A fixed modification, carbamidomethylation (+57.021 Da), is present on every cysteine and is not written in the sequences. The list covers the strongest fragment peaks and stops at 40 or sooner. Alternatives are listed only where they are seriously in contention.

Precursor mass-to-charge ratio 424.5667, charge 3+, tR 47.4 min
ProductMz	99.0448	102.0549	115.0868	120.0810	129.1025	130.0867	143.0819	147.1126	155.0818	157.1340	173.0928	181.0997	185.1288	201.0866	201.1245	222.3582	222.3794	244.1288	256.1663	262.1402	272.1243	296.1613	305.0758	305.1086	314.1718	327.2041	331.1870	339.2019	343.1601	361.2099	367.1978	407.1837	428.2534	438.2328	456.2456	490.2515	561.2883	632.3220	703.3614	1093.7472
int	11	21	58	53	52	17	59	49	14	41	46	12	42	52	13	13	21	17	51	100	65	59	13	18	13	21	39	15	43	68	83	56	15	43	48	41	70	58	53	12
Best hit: EALAALAAAEVDK
Match probability: 99%
Alternatives: none
Modifications: none | Elemental formula: C55H94N14O20 | Monoisotopic mass: 1270.6769 Da | Precursor error: +1.1 ppm | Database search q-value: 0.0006 | Source protein: CipC-like antibiotic response protein (SMACR_04397, A0A8S8ZT46) | Position in protein: 102-114 | Protein's organism: Sordaria macrospora | Neutral mass: 1270.678 Da
Peak labels:
* 102.0549 = a1
* 115.0868 = internal AA-CO
* 129.1025 = y1-H2O
* 130.0867 = y1-NH3
* 143.0819 = internal AA
* 147.1126 = y1
* 157.1340 = internal AL-CO
* 173.0928 = a2
* 185.1288 = internal AL
* 201.0866 = b2
* 244.1288 = y2-H2O
* 256.1663 = internal ALA
* 262.1402 = y2
* 272.1243 = internal AAE
* 296.1613 = b3-H2O
* 314.1718 = b3
* 327.2041 = internal ALAA
* 343.1601 = internal AAAE
* 361.2099 = y3
* 367.1978 = b4-H2O
* 428.2534 = a5
* 438.2328 = b5-H2O
* 456.2456 = b5
* 490.2515 = y4
* 561.2883 = y5
* 632.3220 = y6
* 703.3614 = y7

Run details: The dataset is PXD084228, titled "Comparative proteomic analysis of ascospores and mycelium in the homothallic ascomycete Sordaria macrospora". The sample analysed here came from Sordaria macrospora. Experimental condition: genotype: wild type; medium: SWG medium. Proteins were subjected to digestion with trypsin. MS/MS on Q Exactive HF, fragmentation by HCD.